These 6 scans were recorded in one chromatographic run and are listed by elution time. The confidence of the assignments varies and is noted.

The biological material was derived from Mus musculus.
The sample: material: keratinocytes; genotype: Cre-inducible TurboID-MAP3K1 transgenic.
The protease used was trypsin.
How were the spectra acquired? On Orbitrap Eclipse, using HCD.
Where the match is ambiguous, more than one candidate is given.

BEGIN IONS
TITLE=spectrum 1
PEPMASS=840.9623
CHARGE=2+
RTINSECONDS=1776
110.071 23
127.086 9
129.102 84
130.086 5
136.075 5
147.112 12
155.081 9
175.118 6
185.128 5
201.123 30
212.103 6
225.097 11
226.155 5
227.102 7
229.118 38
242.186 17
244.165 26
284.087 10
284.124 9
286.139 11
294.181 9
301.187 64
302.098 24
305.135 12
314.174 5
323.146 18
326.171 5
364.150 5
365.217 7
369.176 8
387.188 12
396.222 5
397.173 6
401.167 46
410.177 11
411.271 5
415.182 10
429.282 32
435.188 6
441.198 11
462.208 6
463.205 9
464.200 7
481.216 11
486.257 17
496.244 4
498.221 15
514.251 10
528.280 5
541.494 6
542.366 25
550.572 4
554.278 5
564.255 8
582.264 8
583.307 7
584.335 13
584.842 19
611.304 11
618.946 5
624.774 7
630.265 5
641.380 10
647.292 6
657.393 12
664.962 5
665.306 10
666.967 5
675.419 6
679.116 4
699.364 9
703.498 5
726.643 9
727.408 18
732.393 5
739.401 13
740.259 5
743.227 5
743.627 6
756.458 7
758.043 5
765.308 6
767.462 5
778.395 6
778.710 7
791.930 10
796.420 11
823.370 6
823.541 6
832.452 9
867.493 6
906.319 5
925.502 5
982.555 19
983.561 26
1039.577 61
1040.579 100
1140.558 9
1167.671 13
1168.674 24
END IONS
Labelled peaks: none made
Proposed sequence: no peptide assigned

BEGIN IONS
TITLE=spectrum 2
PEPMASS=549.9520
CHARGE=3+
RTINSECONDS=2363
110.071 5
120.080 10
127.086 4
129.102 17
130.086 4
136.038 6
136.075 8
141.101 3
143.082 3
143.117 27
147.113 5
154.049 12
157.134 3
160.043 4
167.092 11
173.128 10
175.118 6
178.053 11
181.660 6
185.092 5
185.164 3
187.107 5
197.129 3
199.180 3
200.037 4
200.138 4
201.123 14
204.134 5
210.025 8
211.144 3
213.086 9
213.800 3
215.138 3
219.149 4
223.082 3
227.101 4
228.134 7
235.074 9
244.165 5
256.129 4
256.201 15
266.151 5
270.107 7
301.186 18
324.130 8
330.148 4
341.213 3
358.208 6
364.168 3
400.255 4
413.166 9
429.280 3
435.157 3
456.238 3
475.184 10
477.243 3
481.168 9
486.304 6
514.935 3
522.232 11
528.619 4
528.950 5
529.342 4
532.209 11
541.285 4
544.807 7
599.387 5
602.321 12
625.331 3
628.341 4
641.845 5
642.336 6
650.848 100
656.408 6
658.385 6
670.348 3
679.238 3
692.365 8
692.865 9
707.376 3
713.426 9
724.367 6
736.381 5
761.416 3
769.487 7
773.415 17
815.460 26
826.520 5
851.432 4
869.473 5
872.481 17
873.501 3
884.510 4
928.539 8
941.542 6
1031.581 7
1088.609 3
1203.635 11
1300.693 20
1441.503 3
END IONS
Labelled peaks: 147.113 y1, 244.165 y2, 301.186 y3, 486.304 y4, 599.387 y5, 713.426 y6, 826.520 y7, 941.542 y8, 1088.609 y9, 544.807 y9^2, 1203.635 y10, 602.321 y10^2, 1300.693 y11, 650.848 y11^2, 724.367 y12^2, 201.123 b2, 129.102 y1-18, 130.086 y1-17, 641.845 y11-18^2, 642.336 y11-17^2, 692.365 y12-64^2, 330.148 b3-18, 173.128 a2, 528.619 precursor-64^3, 475.184 internal PDFD, 120.080 imm(F), 528.950 precursor-64^3 13C, 692.865 y12-64^2 13C
Proposed sequence: ISM[Oxidation]PDFDLNLK[Carbamidomethyl]GPK [70%] / none of these [30%]

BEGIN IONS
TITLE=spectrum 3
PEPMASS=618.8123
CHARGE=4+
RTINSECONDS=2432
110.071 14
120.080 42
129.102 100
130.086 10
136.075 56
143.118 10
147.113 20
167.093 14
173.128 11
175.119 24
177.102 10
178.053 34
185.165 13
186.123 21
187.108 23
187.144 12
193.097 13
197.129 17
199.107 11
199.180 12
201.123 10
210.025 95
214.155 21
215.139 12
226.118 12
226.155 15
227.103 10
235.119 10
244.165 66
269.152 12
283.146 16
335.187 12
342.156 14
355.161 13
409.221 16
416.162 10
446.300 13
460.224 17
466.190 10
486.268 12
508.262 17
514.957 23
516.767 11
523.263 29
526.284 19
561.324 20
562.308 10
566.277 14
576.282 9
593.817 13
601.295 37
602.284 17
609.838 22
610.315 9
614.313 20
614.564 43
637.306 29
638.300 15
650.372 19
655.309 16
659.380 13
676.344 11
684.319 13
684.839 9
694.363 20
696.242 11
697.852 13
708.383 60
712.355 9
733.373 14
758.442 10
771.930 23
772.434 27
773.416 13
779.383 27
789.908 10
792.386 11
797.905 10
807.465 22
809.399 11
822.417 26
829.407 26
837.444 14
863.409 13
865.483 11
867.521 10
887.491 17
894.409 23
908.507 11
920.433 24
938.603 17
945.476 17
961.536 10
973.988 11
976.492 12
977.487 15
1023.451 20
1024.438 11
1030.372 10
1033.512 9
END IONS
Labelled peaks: 175.119 y1, 409.221 y3, 523.263 y4, 637.306 y5, 779.383 y7, 894.409 y8, 1023.451 y9, 576.282 y10^2, 655.309 y12^2, 973.988 y17^2, 526.284 b4, 809.399 b6, 789.908 b13^2, 508.262 b4-18, 920.433 b7-17, 460.224 b7-18^2, 1033.512 b8-17, 516.767 b8-18^2, 214.155 a2, 614.313 precursor-18^4, 614.564 precursor-17^4, 110.071 imm(H), 120.080 imm(F), 136.075 imm(Y)
Proposed sequence: QLFHPE[Carbamidomethyl]QLITGKEDAANNYAR [35%] / QLFH[Carbamidomethyl]PEQLITGKEDAANNYAR [20%] / [Carbamidomethyl]-QLFHPEQLITGKEDAANNYAR [15%] / none of these [30%]
The site of the modification is ambiguous.

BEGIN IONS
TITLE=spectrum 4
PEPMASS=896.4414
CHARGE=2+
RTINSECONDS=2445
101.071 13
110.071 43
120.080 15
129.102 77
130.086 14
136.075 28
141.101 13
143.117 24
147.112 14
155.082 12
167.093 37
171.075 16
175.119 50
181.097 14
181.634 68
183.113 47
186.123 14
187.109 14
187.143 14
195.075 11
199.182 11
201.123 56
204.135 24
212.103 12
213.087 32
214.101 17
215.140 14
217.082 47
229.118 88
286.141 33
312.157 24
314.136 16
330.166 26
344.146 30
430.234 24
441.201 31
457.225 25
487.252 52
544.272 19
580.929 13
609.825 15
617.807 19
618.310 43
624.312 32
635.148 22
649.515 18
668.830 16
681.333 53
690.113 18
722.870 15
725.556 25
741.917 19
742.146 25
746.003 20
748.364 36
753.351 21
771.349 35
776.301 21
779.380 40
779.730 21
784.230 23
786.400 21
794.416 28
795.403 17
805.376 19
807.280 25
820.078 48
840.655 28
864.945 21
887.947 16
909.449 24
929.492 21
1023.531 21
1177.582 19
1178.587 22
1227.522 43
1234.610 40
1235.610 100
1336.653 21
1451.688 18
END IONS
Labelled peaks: 147.112 y1, 204.135 y2, 487.252 y4, 544.272 y5, 681.333 y6, 794.416 y7, 909.449 y8, 1234.610 y11, 617.807 y11^2, 229.118 b2, 457.225 b4, 129.102 y1-18, 130.086 y1-17, 186.123 y2-18, 187.109 y2-17, 201.123 a2, 312.157 internal IDT-18, 314.136 internal DTP, 330.166 internal IDT, 344.146 internal DID, 441.201 internal PDID, 110.071 imm(H)
Proposed sequence: LDIDTPDIDIHGPE[Carbamidomethyl]GK [35%] / LDIDTPDIDIH[Carbamidomethyl]GPEGK [35%] / none of these [30%]
The site of the modification is ambiguous.

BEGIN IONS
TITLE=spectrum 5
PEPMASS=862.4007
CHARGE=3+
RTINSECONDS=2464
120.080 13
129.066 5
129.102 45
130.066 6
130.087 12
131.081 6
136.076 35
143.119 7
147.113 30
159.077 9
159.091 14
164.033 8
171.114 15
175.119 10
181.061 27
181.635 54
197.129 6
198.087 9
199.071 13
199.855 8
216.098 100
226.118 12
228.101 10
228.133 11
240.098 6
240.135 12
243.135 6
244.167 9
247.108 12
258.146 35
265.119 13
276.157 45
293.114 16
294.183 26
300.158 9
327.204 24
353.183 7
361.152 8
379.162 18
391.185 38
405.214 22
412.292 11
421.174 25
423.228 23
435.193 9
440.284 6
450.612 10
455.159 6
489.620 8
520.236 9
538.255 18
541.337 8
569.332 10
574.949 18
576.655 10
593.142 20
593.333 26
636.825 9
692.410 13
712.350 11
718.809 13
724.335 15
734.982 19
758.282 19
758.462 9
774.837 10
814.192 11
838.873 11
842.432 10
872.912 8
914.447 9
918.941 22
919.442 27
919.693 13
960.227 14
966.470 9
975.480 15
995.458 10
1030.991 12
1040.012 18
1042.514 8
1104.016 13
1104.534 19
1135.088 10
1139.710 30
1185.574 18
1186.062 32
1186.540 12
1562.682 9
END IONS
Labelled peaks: 147.113 y1, 276.157 y2, 391.185 y3, 538.255 y4, 724.335 y5, 995.458 y8, 918.941 y15^2, 975.480 y16^2, 1104.016 y18^2, 1185.574 y19^2, 216.098 b2, 379.162 b3, 129.102 y1-18, 130.087 y1-17, 258.146 y2-18, 130.066 y2-17^2, 520.236 y4-18, 966.470 y16-18^2, 1030.991 y17-17^2, 198.087 b2-18, 199.071 b2-17, 361.152 b3-18, 421.174 internal QYE, 120.080 imm(F), 136.076 imm(Y), 159.091 imm(W), 919.442 y15^2 13C
Proposed sequence: SQYEQLAEQNRKDAEAWFN[Deamidated]EK [99%]
Modifications: deamidation on N19 | Elemental formula: C112H165N31O40 | Share of listed intensity explained: 42%

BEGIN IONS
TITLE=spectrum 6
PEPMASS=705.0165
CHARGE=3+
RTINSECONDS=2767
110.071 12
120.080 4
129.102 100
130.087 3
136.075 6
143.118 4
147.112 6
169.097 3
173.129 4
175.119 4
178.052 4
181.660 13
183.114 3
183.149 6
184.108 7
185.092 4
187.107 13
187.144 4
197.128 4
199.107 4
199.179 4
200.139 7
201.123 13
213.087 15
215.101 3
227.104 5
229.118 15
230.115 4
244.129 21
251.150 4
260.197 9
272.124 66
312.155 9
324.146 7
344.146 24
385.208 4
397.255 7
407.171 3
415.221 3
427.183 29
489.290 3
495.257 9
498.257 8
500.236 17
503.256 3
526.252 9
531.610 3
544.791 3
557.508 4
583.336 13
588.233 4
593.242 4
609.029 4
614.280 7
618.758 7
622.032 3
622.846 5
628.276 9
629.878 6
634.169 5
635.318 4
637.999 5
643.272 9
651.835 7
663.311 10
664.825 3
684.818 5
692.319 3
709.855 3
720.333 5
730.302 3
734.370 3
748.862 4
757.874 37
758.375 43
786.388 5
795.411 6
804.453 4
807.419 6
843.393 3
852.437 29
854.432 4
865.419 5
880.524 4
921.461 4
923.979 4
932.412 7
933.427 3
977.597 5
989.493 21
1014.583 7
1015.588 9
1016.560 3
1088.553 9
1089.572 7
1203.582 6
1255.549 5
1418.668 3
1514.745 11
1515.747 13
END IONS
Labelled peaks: 147.112 y1, 260.197 y2, 397.255 y3, 583.336 y4, 795.411 y6, 852.437 y7, 989.493 y8, 495.257 y8^2, 1088.553 y9, 544.791 y9^2, 1203.582 y10, 651.835 y11^2, 1514.745 y13, 757.874 y13^2, 807.419 y14^2, 921.461 y16^2, 272.124 b2, 385.208 b3, 500.236 b4, 130.087 y1-17, 748.862 y13-18^2, 129.102 a1, 244.129 a2, 185.092 internal PD-28, 187.107 internal DV-28, 197.128 internal VP, 201.123 internal DI-28, 213.087 internal PD, 215.101 internal DV, 229.118 internal DI, 251.150 internal HL, 312.155 internal DVP, 324.146 internal WH, 344.146 internal DID, 407.171 internal HGPD, 427.183 internal DVPD, 526.252 internal PDVDV, 663.311 internal PDVDVH, 110.071 imm(H), 758.375 y13^2 13C, 1515.747 y13 13C
Proposed sequence: [Carbamidomethyl]-VDIDVPDVDVHGPDWHLK [40%] / VD[Carbamidomethyl]IDVPDVDVHGPDWHLK [30%] / none of these [30%]
The site of the modification is ambiguous.